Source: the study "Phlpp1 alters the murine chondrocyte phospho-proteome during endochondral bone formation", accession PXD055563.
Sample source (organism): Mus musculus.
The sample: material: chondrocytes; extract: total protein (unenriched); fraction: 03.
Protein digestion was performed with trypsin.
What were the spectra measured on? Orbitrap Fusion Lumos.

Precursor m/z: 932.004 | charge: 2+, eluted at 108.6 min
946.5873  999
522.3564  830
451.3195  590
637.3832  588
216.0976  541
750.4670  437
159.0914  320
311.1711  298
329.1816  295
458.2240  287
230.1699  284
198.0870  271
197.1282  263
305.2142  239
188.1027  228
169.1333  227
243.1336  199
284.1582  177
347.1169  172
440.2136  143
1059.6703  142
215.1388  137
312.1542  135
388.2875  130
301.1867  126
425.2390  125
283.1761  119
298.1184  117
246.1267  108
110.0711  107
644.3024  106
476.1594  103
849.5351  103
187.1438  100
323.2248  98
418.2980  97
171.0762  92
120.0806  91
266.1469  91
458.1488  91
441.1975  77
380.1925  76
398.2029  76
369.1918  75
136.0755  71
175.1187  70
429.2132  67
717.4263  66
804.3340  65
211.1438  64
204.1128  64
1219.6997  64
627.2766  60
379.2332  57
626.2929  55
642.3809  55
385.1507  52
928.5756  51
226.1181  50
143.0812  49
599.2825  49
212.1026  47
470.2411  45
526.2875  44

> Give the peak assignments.
y1 = 451.32, y2 = 522.36, y3 = 637.38, y4 = 750.47, y5 = 849.54, y6 = 946.59, y7 = 1059.67, y8 = 1219.70, b2 = 216.10, b3 = 329.18, b4 = 458.22, b5 = 644.30, b6 = 804.33, y6-H2O = 928.58, b2-H2O = 198.09, b3-H2O = 311.17, b3-NH3 = 312.15, b4-H2O = 440.21, b4-NH3 = 441.20, b5-H2O = 626.29, b5-NH3 = 627.28, a2 = 188.10, a3 = 301.19, int(PV-CO) = 169.13, int(TL-CO) = 187.14, int(PV) = 197.13, int(LP) = 211.14, int(TL) = 215.14, int(LE) = 243.13, int(WC[Carbamidomethyl]) = 347.12, int(PVID) = 425.24, int(LEW) = 429.21, int(EWC[Carbamidomethyl]-H2O) = 458.15, int(C[Carbamidomethyl]LPV) = 470.24, int(EWC[Carbamidomethyl]) = 476.16, imm W = 159.09, intact tag = 305.21

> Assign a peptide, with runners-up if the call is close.
NTLEWC[Carbamidomethyl]LPVIDAK[TMTpro] - secure, 99%